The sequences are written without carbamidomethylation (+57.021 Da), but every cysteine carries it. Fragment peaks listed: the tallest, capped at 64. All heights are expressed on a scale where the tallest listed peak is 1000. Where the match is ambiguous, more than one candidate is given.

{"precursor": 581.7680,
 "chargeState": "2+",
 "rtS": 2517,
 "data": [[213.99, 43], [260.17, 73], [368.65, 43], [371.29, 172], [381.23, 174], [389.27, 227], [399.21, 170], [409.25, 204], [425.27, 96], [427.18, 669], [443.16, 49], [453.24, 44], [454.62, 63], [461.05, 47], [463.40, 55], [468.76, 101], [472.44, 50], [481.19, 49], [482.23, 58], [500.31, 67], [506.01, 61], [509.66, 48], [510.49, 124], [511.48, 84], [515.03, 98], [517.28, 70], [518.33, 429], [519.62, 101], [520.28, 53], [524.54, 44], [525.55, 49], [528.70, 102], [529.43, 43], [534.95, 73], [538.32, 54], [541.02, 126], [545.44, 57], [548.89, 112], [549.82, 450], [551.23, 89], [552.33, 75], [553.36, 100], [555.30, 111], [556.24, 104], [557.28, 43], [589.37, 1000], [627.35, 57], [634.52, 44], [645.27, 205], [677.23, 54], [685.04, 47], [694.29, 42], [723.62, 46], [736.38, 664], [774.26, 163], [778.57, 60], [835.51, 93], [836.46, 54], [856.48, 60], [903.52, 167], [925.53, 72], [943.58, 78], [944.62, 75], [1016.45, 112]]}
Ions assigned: 260.17 [y2 +LK]; 389.27 [y3 +E]; 518.33 [y4 +E]; 589.37 [y5 +A]; 736.38 [y6 +M[+15.9949]]; 425.27 [y7^2 +L]; 468.76 [y8^2 +S]; 427.18 [b4]; 645.27 [b6 +M[+15.9949]A]; 774.26 [b7 +E]; 1016.45 [b9 +EL]; 371.29 [y3-H2O]; 500.31 [y4-H2O]; 409.25 [b4-H2O]; 627.35 [b6-H2O]; 399.21 [a4]
Match: [-17.0265]-QDSLM[+15.9949]AEELK (near certain)
Molecular formula: C48H79N11O20S | Theoretical neutral mass: 1161.5224 Da | Precursor error: -0.8 ppm | Bond coverage: 8 of 9 | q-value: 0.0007

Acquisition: Species listed for the study: Mus musculus and Rattus norvegicus. The sample: material: brain membrane fraction; treatment: affinity purification with anti-GBRA1; method: Orbitrap Elite, CID top10. Proteins were proteolysed with trypsin. The fragment scans are low resolution (about ±0.5 m/z).